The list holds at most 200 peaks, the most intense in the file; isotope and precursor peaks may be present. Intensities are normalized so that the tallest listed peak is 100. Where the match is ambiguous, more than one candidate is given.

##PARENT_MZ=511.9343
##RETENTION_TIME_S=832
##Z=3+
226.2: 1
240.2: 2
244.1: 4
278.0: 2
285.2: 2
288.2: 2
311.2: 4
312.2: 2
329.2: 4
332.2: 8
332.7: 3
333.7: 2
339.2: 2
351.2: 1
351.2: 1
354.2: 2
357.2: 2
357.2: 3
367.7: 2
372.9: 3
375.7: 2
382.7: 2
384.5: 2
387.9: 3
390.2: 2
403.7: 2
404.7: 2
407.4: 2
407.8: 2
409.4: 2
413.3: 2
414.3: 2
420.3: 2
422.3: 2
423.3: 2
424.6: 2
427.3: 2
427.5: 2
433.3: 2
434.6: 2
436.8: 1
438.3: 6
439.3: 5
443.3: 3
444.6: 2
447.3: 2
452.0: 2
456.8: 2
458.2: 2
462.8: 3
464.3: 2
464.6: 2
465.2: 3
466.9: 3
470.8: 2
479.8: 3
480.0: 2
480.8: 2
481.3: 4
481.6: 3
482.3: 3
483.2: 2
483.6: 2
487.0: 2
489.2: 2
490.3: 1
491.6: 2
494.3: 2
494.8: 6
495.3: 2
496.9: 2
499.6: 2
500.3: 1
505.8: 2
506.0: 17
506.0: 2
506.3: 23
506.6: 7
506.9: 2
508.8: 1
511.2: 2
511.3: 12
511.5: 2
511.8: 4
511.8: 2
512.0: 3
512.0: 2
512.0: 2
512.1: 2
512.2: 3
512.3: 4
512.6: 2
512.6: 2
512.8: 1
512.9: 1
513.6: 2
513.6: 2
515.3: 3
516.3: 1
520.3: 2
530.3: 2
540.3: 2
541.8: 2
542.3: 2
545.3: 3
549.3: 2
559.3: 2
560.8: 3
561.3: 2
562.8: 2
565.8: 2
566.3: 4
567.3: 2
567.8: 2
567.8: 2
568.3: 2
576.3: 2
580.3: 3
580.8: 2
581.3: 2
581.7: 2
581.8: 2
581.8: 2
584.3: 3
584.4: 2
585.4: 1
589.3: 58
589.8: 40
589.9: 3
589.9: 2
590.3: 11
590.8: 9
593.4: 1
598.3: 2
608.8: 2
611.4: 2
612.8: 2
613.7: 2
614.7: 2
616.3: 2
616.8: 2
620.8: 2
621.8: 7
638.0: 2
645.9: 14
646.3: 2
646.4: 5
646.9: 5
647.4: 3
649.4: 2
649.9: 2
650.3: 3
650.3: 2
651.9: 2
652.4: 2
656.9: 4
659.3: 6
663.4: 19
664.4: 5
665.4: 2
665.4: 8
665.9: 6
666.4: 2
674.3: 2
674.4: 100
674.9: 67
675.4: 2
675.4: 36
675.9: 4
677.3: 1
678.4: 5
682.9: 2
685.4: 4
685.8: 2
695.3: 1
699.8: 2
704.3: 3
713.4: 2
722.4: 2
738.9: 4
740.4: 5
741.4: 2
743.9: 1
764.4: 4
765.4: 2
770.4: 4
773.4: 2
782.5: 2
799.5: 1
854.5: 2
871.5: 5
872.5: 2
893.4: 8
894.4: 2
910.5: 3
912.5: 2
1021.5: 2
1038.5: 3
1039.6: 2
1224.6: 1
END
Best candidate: GEGLGVKETPQQKY [99%]
Molecular formula: C67H108N18O23 | Intensity explained: 32% | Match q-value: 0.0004 | Protein match: Dynactin subunit 2 (DCTN2, Q13561) | Location: 90-103 | Observed mass: 1532.781 Da | Order not shown by the fragments: G1-E2, V6-K7, Q11-Y14
What each peak is: 566.3 = y4, 663.4 = y5 +P, 332.2 = y5 2+, 764.4 = y6 +T, 893.4 = y7 +E, 589.3 = y10 2+ +GVK, 645.9 = y11 2+ +L, 674.4 = y12 2+ +G, 244.1 = b3 +GEG, 357.2 = b4 +L, 414.3 = b5 +G, 770.4 = b8 +VKE, 871.5 = b9 +T, 665.4 = y12-H2O 2+, 506.3 = prec-H2O 3+, 664.4 = y5 isotope, 765.4 = y6 isotope, 872.5 = b9 isotope, 894.4 = y7 isotope

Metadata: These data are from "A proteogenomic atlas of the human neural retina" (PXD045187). The material is from Homo sapiens. The sample: material: neural retina; clinical group: healthy (no visual impairment). Digestion enzyme: chymotrypsin. Spectra were acquired on timsTOF Pro 2. MS2 resolution: low (0.5 m/z tolerance).